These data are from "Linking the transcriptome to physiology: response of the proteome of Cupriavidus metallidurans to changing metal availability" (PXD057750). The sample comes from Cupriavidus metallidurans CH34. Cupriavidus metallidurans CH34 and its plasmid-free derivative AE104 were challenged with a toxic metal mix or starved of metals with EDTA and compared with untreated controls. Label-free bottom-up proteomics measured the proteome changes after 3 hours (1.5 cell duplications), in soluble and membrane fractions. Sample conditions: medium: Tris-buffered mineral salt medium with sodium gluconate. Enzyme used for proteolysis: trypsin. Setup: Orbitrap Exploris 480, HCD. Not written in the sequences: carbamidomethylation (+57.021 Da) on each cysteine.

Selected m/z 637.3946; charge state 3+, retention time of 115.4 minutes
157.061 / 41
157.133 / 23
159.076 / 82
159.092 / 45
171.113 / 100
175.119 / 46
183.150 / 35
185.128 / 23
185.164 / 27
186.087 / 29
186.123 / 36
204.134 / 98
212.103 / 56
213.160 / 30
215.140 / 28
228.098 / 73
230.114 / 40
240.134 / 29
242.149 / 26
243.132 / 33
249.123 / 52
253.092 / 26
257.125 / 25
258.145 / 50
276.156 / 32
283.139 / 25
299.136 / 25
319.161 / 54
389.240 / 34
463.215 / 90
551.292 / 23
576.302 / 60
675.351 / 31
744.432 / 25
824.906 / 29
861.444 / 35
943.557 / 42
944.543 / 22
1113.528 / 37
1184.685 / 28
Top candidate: none found